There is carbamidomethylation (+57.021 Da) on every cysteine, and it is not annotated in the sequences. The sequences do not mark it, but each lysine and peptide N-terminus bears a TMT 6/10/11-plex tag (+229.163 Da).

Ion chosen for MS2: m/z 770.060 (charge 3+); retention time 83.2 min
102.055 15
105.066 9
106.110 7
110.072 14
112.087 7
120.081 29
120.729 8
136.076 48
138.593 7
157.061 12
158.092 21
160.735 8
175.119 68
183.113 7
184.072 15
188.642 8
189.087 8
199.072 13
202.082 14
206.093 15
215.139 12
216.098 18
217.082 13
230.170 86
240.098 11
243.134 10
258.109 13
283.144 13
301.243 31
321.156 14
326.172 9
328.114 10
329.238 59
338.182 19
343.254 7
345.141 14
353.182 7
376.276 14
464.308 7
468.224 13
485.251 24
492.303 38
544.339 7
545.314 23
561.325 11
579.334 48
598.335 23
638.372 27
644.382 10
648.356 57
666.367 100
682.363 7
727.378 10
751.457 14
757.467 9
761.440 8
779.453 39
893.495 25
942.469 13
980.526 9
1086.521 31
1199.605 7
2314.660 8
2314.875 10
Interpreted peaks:
b4 666.367
intact tag 230.170
y1 175.119
b1 329.238
b4-H2O 648.356
imm(Y) 136.076
b3 579.334
b5 779.453
b2 492.303
a1 301.243
y9 1086.521
imm(F) 120.081
a4 638.372
b6 893.495
y3 485.251
y4 598.335
y1-NH3 158.092
y2 338.182
SQ internal 216.098
imm(E) 102.055
NS-H2O internal 184.072
NS internal 202.082
y2-NH3 321.156
a5 751.457
SQE internal 345.141
y7 942.469
SE-H2O internal 199.072
SE internal 217.082
QE internal 258.109
y3-NH3 468.224
EL-CO internal 215.139
QE-H2O internal 240.098
b3-H2O 561.325
y5 727.378
EL internal 243.134
b7 980.526
b5-H2O 761.440
SE-CO internal 189.087
imm(R-NH3) 112.087
y10 1199.605
a2 464.308
Proposed peptide: VYSSLNSELGSSQEIFYR
Confidence: 99%
PTMs: only the fixed ones; Formula: C100[13C]4H159N24[15N]O34; Calculated mass: 2307.1586 Da; Intensity explained: 82%; Backbone bonds with an ion: 15 of 17; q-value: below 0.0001; Protein match: Dolichyl-diphosphooligosaccharide--protein glycosyltransferase subunit 2 (OstDelta, Q7K110); Species: Drosophila melanogaster; Order taken from the database: G10-S11, S12-Q13

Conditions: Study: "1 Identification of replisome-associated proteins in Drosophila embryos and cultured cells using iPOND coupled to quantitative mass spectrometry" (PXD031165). Organism of origin: Drosophila melanogaster. Sample details: material: whole embryos; time: 3-5 h after egg laying (post-MZT); extract: iPOND streptavidin pull-down of EdU-labelled nascent chromatin; multiplexed conditions: EdU pulse and thymidine chase replicates. Digestion of the proteins employed trypsin. Spectra were acquired by HCD fragmentation.